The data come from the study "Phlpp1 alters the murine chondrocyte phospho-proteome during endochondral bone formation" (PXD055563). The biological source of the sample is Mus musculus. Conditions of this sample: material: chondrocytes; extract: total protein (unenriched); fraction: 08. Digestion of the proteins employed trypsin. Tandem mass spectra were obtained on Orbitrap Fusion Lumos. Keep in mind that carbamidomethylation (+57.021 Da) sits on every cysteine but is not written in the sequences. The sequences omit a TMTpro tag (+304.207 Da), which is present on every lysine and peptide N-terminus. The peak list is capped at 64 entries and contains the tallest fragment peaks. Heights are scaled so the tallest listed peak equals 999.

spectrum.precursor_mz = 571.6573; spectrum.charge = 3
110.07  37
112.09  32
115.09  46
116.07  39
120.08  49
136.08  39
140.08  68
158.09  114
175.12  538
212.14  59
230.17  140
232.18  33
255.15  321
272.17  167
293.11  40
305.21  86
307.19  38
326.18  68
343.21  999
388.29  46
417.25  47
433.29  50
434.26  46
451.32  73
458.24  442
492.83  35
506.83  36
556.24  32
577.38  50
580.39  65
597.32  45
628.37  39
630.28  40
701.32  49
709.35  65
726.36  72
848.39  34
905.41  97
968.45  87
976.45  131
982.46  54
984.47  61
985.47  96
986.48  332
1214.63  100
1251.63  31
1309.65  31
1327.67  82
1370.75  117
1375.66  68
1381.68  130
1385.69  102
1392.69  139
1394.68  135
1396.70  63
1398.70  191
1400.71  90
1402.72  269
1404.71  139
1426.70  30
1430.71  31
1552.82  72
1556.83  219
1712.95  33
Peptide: KAGFAGDDAPR, probability 0.99
Modifications: only the fixed ones
Monoisotopic mass: 1711.9503 Da
Mass error: -0.1 ppm
Share of listed intensity explained: 49%
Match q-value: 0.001
Measured neutral mass: 1711.950 Da
Stretches of unproven order: G6-D7
Ions assigned: 112.09 -> imm. R-NH3; 120.08 -> imm. F; 158.09 -> y1-NH3; 175.12 -> y1; 255.15 -> y2-NH3; 272.17 -> y2; 305.21 -> whole tag; 326.18 -> y3-NH3; 343.21 -> y3; 433.29 -> b3^2; 458.24 -> y4; 506.83 -> b4^2; 556.24 -> y5-NH3; 628.37 -> b7^2; 630.28 -> y6; 701.32 -> y7; 848.39 -> y8; 905.41 -> y9; 976.45 -> y10; 1370.75 -> b8; 1712.95 -> p